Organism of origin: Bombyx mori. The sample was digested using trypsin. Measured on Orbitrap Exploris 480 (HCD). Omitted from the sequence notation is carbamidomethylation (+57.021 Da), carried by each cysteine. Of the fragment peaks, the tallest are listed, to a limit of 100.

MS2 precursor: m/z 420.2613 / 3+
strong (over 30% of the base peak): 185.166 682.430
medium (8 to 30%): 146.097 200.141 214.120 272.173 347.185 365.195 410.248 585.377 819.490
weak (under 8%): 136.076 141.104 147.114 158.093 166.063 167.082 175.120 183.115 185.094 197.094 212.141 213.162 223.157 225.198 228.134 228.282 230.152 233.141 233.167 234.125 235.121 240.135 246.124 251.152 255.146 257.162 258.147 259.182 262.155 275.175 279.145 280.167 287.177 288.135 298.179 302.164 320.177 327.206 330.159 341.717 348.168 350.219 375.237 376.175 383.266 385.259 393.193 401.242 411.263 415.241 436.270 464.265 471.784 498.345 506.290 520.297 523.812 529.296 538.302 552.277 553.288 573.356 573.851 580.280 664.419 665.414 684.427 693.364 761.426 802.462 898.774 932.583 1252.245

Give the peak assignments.
  682.430 y6
  185.166 a2
  819.490 y7
  214.120 int. VN
  585.377 y5
  200.141 int. NI-CO
  365.195 int. NIH
  410.248 y7^2+
  272.173 y2
  175.120 y1
  401.242 y7-H2O^2+
  255.146 y2-NH3
  213.162 b2
  235.121 int. HP
  251.152 int. IH
  341.717 y6^2+
  664.419 y6-H2O
  464.265 int. VNIH
  298.179 int. PSL
  498.345 y4
  385.259 y3
  523.812 y9^2+
  932.583 y8
  185.094 int. PS
  280.167 int. PSL-H2O
  223.157 int. IH-CO
  411.263 int. PSLL
  327.206 b3
  158.093 y1-NH3
  167.082 int. PS-H2O
  228.134 int. NI
  802.462 y7-NH3

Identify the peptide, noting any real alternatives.
LVNIHPSLLPR (confidence 99%)

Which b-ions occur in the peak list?
b2 and b3.

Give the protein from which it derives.
Trifunctional purine biosynthetic protein adenosine-3 (A0A8R1WJ54), residues 1267 to 1277.

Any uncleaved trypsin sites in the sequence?
Missed cleavages: none.

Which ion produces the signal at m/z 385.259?
m/z 385.259 represents y3, namely the last 3 residues (LPR), charge 1+.